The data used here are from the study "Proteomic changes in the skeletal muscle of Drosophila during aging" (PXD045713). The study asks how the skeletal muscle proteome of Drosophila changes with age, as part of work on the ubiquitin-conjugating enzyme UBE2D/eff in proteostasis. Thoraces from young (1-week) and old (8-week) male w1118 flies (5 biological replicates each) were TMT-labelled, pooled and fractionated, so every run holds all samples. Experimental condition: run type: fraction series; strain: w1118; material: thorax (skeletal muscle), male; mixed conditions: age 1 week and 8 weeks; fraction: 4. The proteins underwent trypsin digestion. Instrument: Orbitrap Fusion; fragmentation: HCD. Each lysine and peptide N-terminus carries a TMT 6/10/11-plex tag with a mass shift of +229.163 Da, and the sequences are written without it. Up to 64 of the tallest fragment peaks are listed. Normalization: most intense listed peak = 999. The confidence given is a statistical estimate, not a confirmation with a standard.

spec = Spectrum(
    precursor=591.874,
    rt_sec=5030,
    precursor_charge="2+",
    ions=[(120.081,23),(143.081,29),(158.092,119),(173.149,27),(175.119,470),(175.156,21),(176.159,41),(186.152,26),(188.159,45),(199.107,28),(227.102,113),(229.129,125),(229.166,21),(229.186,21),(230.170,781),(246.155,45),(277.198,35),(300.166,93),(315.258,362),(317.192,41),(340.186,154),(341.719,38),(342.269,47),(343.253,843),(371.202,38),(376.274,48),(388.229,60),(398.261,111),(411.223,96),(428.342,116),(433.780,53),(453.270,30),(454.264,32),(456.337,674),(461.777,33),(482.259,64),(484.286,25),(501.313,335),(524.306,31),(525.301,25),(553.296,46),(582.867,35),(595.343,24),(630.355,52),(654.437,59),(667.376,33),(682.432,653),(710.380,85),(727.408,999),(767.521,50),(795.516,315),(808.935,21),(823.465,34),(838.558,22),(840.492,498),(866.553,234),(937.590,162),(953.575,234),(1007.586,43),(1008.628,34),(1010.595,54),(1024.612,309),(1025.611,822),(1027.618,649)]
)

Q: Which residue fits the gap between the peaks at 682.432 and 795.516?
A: The gap is 113.084, which matches leucine or isoleucine (L/I), residue mass 113.084.

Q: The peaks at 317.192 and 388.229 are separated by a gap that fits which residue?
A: The step is 71.037; alanine (A) has residue mass 71.037 and matches it.

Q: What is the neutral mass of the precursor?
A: Taking the proton mass 1.00728 off the m/z and then multiplying by 2 gives 1181.733 Da.

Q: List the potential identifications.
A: LLPELAAAR
Posterior probability: 99%

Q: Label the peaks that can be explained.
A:
* 143.081 = AA internal
* 158.092 = y1-NH3
* 175.119 = y1
* 199.107 = PE-CO internal
* 227.102 = PE internal
* 229.129 = y2-NH3
* 230.170 = cleaved tag
* 246.155 = y2
* 300.166 = y3-NH3
* 315.258 = a1
* 317.192 = y3
* 340.186 = LPE internal
* 343.253 = b1
* 371.202 = y4-NH3
* 388.229 = y4
* 411.223 = PELA internal
* 428.342 = a2
* 453.270 = LPEL internal
* 456.337 = b2
* 482.259 = PELAA internal
* 484.286 = y5-NH3
* 501.313 = y5
* 553.296 = PELAAA internal
* 582.867 = p-H2O++
* 630.355 = y6
* 654.437 = a4
* 682.432 = b4
* 710.380 = y7-NH3
* 727.408 = y7
* 767.521 = a5
* 795.516 = b5
* 823.465 = y8-NH3
* 838.558 = a6
* 840.492 = y8
* 866.553 = b6
* 937.590 = b7
* 1008.628 = b8

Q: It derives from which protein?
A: FGGY carbohydrate kinase domain-containing protein (Dmel\CG11594, Q9VZJ8), residues 360 to 368 (shared; other genes: 1).

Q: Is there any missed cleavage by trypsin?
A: None present.

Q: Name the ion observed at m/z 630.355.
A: The peak at m/z 630.355 comes from y6, that is, the last 6 residues (ELAAAR), charge 1+.

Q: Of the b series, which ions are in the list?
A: b1, b2, b4, b5, b6, b7 and b8.